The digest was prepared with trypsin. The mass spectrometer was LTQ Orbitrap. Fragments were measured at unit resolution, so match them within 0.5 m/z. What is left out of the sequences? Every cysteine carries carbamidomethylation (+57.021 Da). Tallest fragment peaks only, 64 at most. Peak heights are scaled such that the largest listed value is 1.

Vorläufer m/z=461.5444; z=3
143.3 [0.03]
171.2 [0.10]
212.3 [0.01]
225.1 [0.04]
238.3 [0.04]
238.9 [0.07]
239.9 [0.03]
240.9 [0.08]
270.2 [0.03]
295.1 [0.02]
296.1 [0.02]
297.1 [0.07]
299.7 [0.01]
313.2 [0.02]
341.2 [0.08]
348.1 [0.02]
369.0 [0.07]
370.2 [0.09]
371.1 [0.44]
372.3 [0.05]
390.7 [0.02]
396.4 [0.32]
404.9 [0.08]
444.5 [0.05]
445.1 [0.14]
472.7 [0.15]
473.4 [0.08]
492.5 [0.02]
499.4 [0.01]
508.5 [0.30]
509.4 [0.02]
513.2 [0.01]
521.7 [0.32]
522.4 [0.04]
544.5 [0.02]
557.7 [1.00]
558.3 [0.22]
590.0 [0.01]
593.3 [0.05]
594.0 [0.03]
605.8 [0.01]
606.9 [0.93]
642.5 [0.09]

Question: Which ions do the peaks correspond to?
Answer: y10++ or y11-H3PO4++ at 557.7, y11++ at 606.9, y3 at 371.1, y9++ at 521.7, y10-H3PO4++ at 508.5, y9-H3PO4++ at 472.7, b2 or b4++ at 171.2, y12++ at 642.5, y8++ at 473.4, y11+++ at 404.9, y12-H3PO4++ at 593.3, b3 at 270.2

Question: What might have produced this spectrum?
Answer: VAVAPPS[+79.9663]RPGS[+79.9663]GK
Assignment confidence: very strong, 99%

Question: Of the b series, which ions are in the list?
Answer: b3.

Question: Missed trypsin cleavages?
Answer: No.